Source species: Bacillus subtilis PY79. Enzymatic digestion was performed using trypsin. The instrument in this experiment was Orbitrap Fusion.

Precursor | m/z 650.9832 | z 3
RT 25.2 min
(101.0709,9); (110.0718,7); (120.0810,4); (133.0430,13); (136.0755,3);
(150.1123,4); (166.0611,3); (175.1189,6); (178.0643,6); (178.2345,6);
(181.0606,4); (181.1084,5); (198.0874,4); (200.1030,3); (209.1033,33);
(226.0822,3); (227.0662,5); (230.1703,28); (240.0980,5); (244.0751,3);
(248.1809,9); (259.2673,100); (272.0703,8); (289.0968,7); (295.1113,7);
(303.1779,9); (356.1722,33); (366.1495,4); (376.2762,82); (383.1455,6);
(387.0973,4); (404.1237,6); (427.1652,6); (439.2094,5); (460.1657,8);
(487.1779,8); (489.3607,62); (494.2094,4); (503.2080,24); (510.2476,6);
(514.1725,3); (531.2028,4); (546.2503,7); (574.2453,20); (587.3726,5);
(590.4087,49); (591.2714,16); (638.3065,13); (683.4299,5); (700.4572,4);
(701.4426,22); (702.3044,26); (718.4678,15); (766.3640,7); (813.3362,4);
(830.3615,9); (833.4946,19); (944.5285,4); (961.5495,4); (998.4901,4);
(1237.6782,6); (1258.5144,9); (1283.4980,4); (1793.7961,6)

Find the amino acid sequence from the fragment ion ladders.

The precursor, m/z 650.9832 with charge state 3+, has neutral mass 1949.928 Da.

y series, C-terminal end first, starting from the mass of water plus a proton (19.018):
y1 376.2762: +357.2584 = K(+229.16)
y2 489.3607: +113.0845 = L/I
y3 590.4087: +101.0480 = T
y4 718.4678: +128.0591 = Q
y5 833.4946: +115.0268 = D
y6 961.5495: +128.0549 = Q
Last y ion to whole peptide (MH+): 989.39 = a stretch that the mass alone does not identify

Series: b; read from: N-terminus; start: a proton (1.007):
b2 209.1033: +208.0960 = a gap that fits A + H (order open)
b3 356.1722: +147.0689 = F
b4 503.2080: +147.0358 = M(+15.99)
b5 574.2453: +71.0373 = A
b6 702.3044: +128.0591 = Q
b7 830.3615: +128.0571 = Q

From b 830.3615, y 961.5495 and the neutral mass: 160.03 = C(+57.02)

Putting the steps together: [208.0960]FM(ox)AQQC(cam)QDQTLK(tmt). This is not a full sequence. Read L as L or I.

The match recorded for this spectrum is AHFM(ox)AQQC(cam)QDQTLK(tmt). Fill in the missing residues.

Gap 208.0960 -> AH (208.096)
The whole peptide comes to 1949.929 Da, against 1949.928 measured.

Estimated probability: 0.99
Annotation: 376.2762 (y1 +K(tmt)) | 489.3607 (y2 +L) | 590.4087 (y3 +T) | 718.4678 (y4 +Q) | 833.4946 (y5 +D) | 961.5495 (y6 +Q) | 209.1033 (b2 +AH) | 356.1722 (b3 +F) | 503.2080 (b4 +M(ox)) | 574.2453 (b5 +A) | 702.3044 (b6 +Q) | 830.3615 (b7 +Q) | 700.4572 (y4-18) | 701.4426 (y4-17) | 944.5285 (y6-17) | 439.2094 (b4-64) | 510.2476 (b5-64) | 638.3065 (b6-64) | 766.3640 (b7-64) | 813.3362 (b7-17) | 181.1084 (a2) | 546.2503 (a5) | 200.1030 (AQ internal) | 289.0968 (QC(cam) internal) | 295.1113 (FM(ox) internal) | 366.1495 (FM(ox)A internal) | 404.1237 (C(cam)QD internal) | 494.2094 (FM(ox)AQ internal) | 101.0709 (immonium Q) | 110.0718 (immonium H) | 120.0810 (immonium F) | 133.0430 (immonium C(cam)) | 230.1703 (intact tag)